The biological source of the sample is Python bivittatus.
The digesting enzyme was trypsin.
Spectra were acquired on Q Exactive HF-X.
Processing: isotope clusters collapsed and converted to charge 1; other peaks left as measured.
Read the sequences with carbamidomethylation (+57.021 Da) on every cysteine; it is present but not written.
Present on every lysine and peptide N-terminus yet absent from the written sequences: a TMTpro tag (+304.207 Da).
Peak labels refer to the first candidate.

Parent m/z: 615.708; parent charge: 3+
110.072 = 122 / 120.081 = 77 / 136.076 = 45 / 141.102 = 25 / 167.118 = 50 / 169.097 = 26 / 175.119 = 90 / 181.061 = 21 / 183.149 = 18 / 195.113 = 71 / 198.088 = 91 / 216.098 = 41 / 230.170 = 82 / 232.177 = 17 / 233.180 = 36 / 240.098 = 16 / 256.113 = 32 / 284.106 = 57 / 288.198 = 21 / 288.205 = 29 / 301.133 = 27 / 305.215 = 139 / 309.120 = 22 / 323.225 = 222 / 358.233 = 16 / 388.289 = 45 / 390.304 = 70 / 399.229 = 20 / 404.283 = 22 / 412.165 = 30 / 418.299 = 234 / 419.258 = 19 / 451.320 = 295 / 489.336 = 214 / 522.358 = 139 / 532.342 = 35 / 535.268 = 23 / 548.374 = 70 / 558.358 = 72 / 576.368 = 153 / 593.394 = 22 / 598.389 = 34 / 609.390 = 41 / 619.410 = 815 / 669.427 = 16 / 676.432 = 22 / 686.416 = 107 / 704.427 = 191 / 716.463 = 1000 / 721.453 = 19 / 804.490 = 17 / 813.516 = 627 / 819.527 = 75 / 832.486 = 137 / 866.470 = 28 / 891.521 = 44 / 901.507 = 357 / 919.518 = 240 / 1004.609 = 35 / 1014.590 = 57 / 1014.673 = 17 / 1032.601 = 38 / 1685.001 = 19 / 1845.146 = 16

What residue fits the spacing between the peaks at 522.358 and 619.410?
The spacing of 97.052 matches proline (P), whose residue mass is 97.053.

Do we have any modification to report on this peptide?
No, there is none to report.

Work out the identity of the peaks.
141.102 = internal-PA-CO, 167.118 = internal-PP-CO, 169.097 = internal-PA, 195.113 = internal-PP, 198.088 = internal-SQ-H2O, 216.098 = internal-SQ, 305.215 = whole tag, 390.304 = a_1, 418.299 = b_1, 451.320 = y_1, 489.336 = b_2, 522.358 = y_2, 548.374 = a_3, 558.358 = b_3-H2O, 576.368 = b_3, 619.410 = y_3, 676.432 = a_4, 686.416 = b_4-H2O, 704.427 = b_4, 716.463 = y_4, 804.490 = a_5, 813.516 = y_5, 832.486 = b_5, 891.521 = a_6, 901.507 = b_6-H2O, 919.518 = b_6, 1004.609 = a_7, 1014.590 = b_7-H2O, 1032.601 = b_7

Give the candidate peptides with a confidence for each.
IASQQSIPPPAK
P(correct): 99%
Other contenders: none found